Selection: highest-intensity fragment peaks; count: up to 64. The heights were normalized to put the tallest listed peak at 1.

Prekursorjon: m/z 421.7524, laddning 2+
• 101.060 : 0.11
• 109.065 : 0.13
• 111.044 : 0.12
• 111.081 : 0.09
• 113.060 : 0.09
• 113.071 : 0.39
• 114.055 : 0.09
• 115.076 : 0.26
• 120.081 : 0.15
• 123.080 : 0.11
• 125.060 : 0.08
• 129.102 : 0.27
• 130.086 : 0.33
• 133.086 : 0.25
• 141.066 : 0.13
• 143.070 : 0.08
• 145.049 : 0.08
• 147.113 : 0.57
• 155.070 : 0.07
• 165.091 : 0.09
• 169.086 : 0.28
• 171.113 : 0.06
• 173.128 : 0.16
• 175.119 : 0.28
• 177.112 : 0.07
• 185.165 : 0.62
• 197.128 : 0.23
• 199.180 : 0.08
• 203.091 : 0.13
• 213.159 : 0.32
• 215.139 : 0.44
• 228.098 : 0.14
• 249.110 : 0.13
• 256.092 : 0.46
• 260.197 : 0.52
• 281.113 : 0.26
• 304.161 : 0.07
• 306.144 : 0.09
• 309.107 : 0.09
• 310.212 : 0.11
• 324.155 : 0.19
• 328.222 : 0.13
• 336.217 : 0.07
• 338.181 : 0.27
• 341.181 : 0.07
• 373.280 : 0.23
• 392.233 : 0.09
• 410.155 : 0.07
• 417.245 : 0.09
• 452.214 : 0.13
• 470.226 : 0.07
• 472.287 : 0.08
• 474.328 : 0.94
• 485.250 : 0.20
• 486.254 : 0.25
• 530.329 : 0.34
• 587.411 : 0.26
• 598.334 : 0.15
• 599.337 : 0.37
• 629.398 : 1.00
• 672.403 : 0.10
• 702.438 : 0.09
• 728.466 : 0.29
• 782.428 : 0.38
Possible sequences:
1. [Delta:H(2)C(2)]-NDITLLK, probable
PTMs: an acetaldehyde adduct on the N-terminus; Precursor mass error: -0.8 ppm; Share of listed intensity explained: 35%; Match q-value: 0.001; Precursor neutral mass: 841.490 Da; Residues whose order the peaks leave open: none
Interpreted peaks: {"y4+": 474.328, "y1+": 147.113, "y2+": 260.197, "b2+": 256.092, "a1+": 113.071, "y1-NH3+": 130.086, "y1-H2O+": 129.102, "y5+": 587.411, "y3+": 373.280, "a2+": 228.098, "b1+": 141.066, "int(ITL)": 328.222, "b4-H2O+": 452.214, "int(ITL-H2O)": 310.212, "y6+": 702.438, "b4+": 470.226, "a3+": 341.181}

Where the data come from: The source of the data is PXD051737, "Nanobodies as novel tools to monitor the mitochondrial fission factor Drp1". Sampled organism(s): Homo sapiens. Experimental condition: strain: U2OS; material: cell lysate pull-down (bound fraction); extract: nanotrap immunoprecipitation. The protein sample was treated with trypsin for digestion. Which instrument? Q Exactive HF. Charge deconvolution was applied to those fragments whose charge was readable.